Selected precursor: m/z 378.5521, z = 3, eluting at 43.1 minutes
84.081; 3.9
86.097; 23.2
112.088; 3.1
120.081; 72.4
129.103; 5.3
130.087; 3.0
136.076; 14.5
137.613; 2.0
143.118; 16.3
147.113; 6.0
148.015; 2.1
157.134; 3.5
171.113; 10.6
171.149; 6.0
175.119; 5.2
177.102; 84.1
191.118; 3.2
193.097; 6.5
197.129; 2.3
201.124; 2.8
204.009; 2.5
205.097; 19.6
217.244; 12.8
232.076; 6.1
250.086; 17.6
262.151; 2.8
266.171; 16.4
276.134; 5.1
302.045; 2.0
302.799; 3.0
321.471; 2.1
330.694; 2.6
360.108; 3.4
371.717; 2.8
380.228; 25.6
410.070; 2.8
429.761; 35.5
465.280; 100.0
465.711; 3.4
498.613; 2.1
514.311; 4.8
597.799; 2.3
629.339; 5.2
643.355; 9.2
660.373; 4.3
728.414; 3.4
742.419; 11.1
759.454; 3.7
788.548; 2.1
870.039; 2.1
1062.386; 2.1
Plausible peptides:
* GFAVVEIRSR	99%
Mods: none; Elemental formula: C50H84N16O14; Share of listed intensity explained: 77%; Organism: Mus musculus; Stretches of unproven order: G1-F2, I7-R8
Fragment assignments: y1 +R (175.119) | y2 +S (262.151) | y4²⁺ +IR (266.171) | y5 +E (660.373) | y5²⁺ (330.694) | y6 +V (759.454) | y6²⁺ (380.228) | y7²⁺ +V (429.761) | y8²⁺ +A (465.280) | b2 +GF (205.097) | b3 +A (276.134) | y4-NH3 (514.311) | y5-NH3 (643.355) | y6-NH3 (742.419) | y6-NH3²⁺ (371.717) | a2 (177.102) | AV-CO internal (143.118) | AV internal (171.113) | L/I immonium (86.097) | R-NH3 immonium (112.088) | F immonium (120.081)

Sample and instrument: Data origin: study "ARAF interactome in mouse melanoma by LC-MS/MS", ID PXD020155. Sample organism: Mus musculus. Sample conditions: strain: NRAS-mutated mouse melanoma cells; material: cultured melanoma cells; medium: HAM F-12 with 10% fetal bovine serum; extract: anti-ARAF immunoprecipitation, on-bead tryptic digest. Protein digestion was performed with trypsin. Instrument = Q Exactive HF-X; fragmentation = HCD.